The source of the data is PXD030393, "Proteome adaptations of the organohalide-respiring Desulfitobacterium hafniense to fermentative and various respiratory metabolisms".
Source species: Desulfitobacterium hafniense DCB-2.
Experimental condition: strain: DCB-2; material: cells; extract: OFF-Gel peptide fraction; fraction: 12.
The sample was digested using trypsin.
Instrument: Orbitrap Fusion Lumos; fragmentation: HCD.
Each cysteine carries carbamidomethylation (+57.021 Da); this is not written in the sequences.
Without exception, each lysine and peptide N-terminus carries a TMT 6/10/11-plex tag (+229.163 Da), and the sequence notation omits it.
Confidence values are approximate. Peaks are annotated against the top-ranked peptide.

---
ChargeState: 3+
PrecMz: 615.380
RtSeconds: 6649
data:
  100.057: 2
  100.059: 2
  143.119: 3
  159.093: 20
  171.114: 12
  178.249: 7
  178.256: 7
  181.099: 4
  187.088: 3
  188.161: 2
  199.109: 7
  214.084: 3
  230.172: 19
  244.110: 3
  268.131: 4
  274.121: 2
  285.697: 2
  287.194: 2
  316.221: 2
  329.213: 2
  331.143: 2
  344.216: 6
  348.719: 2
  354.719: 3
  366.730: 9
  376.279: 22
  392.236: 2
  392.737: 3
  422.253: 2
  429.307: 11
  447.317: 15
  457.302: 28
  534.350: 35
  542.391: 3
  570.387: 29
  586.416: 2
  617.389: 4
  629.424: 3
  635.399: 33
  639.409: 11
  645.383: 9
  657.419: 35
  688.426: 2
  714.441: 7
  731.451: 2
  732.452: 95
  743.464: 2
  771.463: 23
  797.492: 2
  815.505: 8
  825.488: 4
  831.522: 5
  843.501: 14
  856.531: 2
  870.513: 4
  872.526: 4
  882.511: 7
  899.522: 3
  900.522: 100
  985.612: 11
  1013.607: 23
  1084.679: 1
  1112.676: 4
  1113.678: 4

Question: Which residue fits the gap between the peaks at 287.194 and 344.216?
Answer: Gap 57.022: glycine (G), residue mass 57.021.

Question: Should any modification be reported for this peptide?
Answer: No modification to report.

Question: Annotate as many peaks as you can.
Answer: {"376.279": "y1 +K", "447.317": "y2 +A", "534.350": "y3 +S", "635.399": "y4 +T", "732.452": "y5 +P", "366.730": "y5^2+", "831.522": "y6 +V", "287.194": "b1 +G", "344.216": "b2 +G", "457.302": "b3 +I", "570.387": "b4 +L", "657.419": "b5 +S", "843.501": "b6 +W", "900.522": "b7 +G", "1013.607": "b8 +I", "1112.676": "b9 +V", "617.389": "y4-18", "714.441": "y5-18", "639.409": "b5-18", "825.488": "b6-18", "882.511": "b7-18", "316.221": "a2", "429.307": "a3", "542.391": "a4", "629.424": "a5", "815.505": "a6", "872.526": "a7", "985.612": "a8", "1084.679": "a9", "143.119": "int(GI-28)", "171.114": "int(GI)", "181.099": "int(PT-18)", "199.109": "int(PT)", "244.110": "int(WG)", "274.121": "int(SW)", "331.143": "int(SWG)", "159.093": "Imm-W", "230.172": "tag ion", "1113.678": "b9 iso1"}

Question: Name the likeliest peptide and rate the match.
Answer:
1. GGILSWGIVPTSAK: 99%

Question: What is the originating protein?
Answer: Methionine synthase (Dhaf_2318, B8FTB5), residues 278 to 291.

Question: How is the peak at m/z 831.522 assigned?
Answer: The peak at m/z 831.522 is assigned to y6, which represents the last 6 residues (VPTSAK), charge 1+.